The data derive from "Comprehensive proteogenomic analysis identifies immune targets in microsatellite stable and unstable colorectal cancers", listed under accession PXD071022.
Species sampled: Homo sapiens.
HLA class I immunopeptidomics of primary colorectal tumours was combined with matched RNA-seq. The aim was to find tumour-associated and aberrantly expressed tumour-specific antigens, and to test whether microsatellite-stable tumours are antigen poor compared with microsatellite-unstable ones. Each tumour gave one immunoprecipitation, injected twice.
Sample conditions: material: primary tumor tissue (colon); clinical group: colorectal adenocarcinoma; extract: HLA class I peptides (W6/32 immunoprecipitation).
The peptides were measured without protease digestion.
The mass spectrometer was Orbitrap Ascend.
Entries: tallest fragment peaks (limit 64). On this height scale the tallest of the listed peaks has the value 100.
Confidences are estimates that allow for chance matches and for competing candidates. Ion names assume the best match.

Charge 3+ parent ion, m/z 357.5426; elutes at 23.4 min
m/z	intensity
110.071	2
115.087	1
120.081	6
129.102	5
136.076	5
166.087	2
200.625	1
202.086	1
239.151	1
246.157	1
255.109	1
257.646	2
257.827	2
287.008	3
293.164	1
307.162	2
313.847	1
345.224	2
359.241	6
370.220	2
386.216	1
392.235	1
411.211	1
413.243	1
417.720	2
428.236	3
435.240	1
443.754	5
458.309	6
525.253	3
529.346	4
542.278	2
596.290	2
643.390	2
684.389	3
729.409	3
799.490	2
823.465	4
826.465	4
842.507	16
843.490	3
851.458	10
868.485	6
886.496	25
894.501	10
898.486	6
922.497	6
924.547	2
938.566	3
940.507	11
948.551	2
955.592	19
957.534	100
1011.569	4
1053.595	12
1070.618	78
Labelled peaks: 359.241 = y3 +RAL | 458.309 = y4 +V | 529.346 = y5 +A | 643.390 = y6 +N | 799.490 = y7 +R | 955.592 = y8 +R | 428.236 = b3 +DRR | 542.278 = b4 +N | 307.162 = b5++ +A | 868.485 = b7 +VR | 938.566 = y8-NH3 | 255.109 = b2-NH3 | 411.211 = b3-NH3 | 525.253 = b4-NH3 | 596.290 = b5-NH3 | 851.458 = b7-NH3 | 922.497 = b8-NH3 | 1070.618 = precursor
Peptide candidates:
- DRRNAVRAL | probable
Modifications: none; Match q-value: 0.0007; Protein match: General vesicular transport factor p115 (USO1, O60763); Order not fixed by the main ion series: A8-L9